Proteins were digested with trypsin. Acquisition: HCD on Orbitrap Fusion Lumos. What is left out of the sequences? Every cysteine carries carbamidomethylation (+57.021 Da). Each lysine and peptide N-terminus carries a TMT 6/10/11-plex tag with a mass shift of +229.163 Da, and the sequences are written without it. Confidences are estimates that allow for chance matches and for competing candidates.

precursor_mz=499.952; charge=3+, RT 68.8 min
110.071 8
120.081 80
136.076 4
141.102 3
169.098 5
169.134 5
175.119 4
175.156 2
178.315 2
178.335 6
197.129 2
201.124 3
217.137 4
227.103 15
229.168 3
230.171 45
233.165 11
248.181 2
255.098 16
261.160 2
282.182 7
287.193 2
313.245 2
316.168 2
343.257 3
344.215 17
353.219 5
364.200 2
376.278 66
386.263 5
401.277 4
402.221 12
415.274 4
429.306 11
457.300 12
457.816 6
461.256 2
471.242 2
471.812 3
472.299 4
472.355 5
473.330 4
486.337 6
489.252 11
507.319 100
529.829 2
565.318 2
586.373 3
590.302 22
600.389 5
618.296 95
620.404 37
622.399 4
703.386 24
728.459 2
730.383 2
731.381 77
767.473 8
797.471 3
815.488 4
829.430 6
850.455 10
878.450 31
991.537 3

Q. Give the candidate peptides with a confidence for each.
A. DVDTAFLMK (0.85)

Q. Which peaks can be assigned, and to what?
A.
mz,ion
507.319,y2
120.081,immonium F
731.381,b5
376.278,y1
230.171,cleaved tag
620.404,y3
878.450,b6
703.386,a5
233.165,internal-FL-CO
850.455,a6
767.473,y4
991.537,b7
261.160,internal-FL

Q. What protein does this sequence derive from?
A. Keratin, type II cuticular Hb2 (KRT82, Q9NSB4), residues 228 to 236.

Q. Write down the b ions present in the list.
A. b5, b6 and b7.